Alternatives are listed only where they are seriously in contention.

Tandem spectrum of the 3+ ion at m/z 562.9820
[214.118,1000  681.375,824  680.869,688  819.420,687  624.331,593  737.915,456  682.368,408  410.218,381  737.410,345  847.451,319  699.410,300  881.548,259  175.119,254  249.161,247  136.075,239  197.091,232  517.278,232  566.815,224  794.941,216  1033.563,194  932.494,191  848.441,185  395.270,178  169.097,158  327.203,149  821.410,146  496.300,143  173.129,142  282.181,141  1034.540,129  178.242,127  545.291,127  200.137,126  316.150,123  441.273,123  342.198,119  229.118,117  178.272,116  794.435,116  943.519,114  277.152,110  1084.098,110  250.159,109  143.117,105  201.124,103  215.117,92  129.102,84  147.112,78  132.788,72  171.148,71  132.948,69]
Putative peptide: VNILDVTLHADAIHR (near certain)
Chemical formula: C74H123N23O22
Calculated mass: 1685.9213 Da
Error: +1.7 ppm
Share of listed intensity explained: 67%
Backbone bonds with an ion: 11 of 14
Observed mass: 1685.924 Da
Peak assignments: 173.129 = internal VT-CO; 175.119 = y1; 197.091 = b2-NH3; 201.124 = internal VT; 214.118 = b2; 229.118 = internal LD; 316.150 = internal DVT; 327.203 = b3; 410.218 = y7++; 441.273 = internal ILDV; 496.300 = y4; 517.278 = y9++; 566.815 = y10++; 624.331 = y11++; 680.869 = y12++; 681.375 = y12++ isotope; 682.368 = y6; 737.410 = y13++; 737.915 = y13++ isotope; 794.435 = y14++; 794.941 = y14++ isotope; 819.420 = y7; 932.494 = y8; 1033.563 = y9

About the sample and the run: Conditions of this sample: organism: Saccharomyces cerevisiae. Protein cleavage by trypsin. Fragmentation technique: HCD.